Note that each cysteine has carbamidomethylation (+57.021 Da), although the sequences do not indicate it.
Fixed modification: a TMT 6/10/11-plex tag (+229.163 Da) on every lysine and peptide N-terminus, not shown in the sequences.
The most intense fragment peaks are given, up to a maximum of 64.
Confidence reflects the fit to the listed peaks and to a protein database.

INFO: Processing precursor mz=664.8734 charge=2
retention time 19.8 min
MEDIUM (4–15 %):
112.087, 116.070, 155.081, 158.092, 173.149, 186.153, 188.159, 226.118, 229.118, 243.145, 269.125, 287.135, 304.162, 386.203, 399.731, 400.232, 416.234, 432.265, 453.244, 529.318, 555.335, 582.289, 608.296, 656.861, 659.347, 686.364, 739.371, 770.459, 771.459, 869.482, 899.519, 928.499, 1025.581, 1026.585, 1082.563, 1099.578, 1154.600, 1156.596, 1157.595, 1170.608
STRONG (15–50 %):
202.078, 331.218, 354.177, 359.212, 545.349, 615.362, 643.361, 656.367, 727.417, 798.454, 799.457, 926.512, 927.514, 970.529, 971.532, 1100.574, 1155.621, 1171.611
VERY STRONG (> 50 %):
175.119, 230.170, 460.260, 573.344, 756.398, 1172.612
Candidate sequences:
1. ETLPGAQVER	0.99
PTMs: only the fixed ones
Chemical formula: C54[13C]4H98N15[15N]O19
Cleavages seen: 9 of 9
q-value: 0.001
Peak annotations: 175.119 y1, 304.162 y2, 659.347 y6, 756.398 y7, 869.482 y8, 970.529 y9, 359.212 b1, 460.260 b2, 573.344 b3, 727.417 b5, 798.454 b6, 926.512 b7, 1025.581 b8, 158.092 y1-NH3, 287.135 y2-NH3, 386.203 y3-NH3, 739.371 y7-NH3, 555.335 b3-H2O, 331.218 a1, 432.265 a2, 545.349 a3, 770.459 a6, 155.081 int. PG, 226.118 int. PGA, 229.118 int. VE, 354.177 int. PGAQ, 453.244 int. PGAQV, 582.289 int. PGAQVE, 112.087 immonium R-NH3, 230.170 cleaved tag

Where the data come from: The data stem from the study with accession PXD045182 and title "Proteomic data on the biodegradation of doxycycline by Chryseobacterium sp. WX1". Biological source: Chryseobacterium sp. P567. The sample: strain: WX1; material: cells; time: 24 h; medium: doxycycline degradation medium. The digest was prepared with trypsin. Instrument: Orbitrap Exploris 480, HCD.